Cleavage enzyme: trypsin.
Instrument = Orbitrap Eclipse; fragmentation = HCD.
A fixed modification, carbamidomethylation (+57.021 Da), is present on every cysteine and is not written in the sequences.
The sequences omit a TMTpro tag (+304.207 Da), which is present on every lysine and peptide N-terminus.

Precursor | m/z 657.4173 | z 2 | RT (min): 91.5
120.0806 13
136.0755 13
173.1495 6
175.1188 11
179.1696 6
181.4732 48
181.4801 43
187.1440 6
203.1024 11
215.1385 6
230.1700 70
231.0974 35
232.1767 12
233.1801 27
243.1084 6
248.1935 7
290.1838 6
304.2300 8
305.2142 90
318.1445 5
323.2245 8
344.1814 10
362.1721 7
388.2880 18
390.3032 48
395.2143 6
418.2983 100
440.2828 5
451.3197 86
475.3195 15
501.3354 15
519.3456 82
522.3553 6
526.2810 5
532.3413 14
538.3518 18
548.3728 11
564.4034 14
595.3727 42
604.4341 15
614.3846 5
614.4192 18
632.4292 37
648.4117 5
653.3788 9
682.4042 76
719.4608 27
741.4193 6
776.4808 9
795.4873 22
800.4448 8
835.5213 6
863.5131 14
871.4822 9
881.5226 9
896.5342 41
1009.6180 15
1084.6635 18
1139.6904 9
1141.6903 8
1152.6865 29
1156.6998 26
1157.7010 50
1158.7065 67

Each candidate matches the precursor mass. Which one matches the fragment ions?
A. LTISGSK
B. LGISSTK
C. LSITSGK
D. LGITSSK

LTISGSK (A).

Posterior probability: 99%
Annotated peaks:
  418.2983 b(1)
  305.2142 cleaved tag
  451.3197 y(1)
  519.3456 b(2)
  682.4042 y(4)
  390.3032 a(1)
  595.3727 y(3)
  896.5342 y(6)
  632.4292 b(3)
  719.4608 b(4)
  795.4873 y(5)
  538.3518 y(2)
  614.4192 b(3)-H2O
  501.3354 b(2)-H2O
  604.4341 a(3)
  863.5131 b(6)
  776.4808 b(5)
  187.1440 int TI-CO
  835.5213 a(6)
  215.1385 int TI
  648.4117 p-H2O²⁺